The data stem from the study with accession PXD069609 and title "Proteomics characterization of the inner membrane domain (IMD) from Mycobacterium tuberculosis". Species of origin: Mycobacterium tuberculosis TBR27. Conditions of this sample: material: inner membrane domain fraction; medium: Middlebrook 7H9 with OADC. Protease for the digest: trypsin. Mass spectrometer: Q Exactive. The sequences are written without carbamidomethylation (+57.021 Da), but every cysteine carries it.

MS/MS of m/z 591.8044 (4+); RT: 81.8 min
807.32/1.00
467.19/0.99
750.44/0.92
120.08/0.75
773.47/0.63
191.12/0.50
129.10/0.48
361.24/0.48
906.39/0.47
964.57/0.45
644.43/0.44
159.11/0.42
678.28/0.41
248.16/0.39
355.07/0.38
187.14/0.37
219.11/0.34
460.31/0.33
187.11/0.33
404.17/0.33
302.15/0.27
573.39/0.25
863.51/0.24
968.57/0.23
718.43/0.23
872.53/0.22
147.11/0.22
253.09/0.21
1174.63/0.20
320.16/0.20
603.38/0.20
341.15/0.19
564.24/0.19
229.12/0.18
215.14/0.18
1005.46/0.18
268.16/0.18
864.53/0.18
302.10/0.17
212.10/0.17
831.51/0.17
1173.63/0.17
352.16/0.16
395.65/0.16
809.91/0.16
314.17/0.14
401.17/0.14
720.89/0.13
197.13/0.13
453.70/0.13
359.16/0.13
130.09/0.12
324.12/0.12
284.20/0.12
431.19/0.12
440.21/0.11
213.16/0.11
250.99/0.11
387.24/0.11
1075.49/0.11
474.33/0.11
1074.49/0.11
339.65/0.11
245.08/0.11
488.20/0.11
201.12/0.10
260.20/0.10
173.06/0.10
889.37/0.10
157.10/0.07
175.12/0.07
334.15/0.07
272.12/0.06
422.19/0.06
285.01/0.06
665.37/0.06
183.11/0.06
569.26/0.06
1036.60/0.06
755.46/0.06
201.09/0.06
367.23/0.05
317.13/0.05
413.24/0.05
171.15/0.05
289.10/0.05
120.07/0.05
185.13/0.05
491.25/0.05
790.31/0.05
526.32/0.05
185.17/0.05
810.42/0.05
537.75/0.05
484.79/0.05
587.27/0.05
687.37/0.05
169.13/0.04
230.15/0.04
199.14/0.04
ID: HDVDPNEVVSVGDEVEALVLTK
Confidence: 99%
Other possibilities: -
Mods: none | Calculated monoisotopic mass: 2363.1856 Da | Error: +1.2 ppm | Explained intensity: 65% | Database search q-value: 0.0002 | Neutral mass: 2363.188 Da
Identified fragments: 129.10 = y1-H2O | 130.09 = y1-NH3 | 147.11 = y1 | 157.10 = int VG | 159.11 = int VS-CO | 171.15 = int VV-CO | 173.06 = int GD | 185.13 = int AL | 185.17 = int LV-CO | 187.11 = int VS | 187.14 = int LT-CO | 197.13 = int LT-H2O | 199.14 = int VV | 201.09 = int EA | 201.12 = int EV-CO | 212.10 = int PN | 213.16 = int LV | 215.14 = int LT | 229.12 = int EV | 230.15 = y2-H2O | 245.08 = int DE | 248.16 = y2 | 253.09 = b2 | 272.12 = int VGD | 284.20 = int ALV | 302.10 = int GDE | 314.17 = int EAL | 334.15 = b3-H2O | 339.65 = b6 2+ | 341.15 = int PNE | 352.16 = b3 | 359.16 = int SVGD | 361.24 = y3 | 387.24 = y7 2+ | 395.65 = b7-NH3 2+ | 401.17 = int VGDE | 404.17 = b7 2+ | 413.24 = int VEAL | 440.21 = int PNEV | 453.70 = b8 2+ | 460.31 = y4 | 467.19 = b4 | 537.75 = b10-H2O 2+ | 564.24 = b5 | 573.39 = y5 | 587.27 = b11-H2O 2+ | 644.43 = y6 | 678.28 = b6 | 720.89 = y14-H2O 2+ | 755.46 = y7-H2O | 773.47 = y7 | 790.31 = b7-NH3 | 807.32 = b7 | 872.53 = y8 | 889.37 = b8-NH3 | 906.39 = b8 | 1005.46 = b9 | 1074.49 = b10-H2O | 1075.49 = b10-NH3 | 1173.63 = y11 | 1174.63 = y11 isotope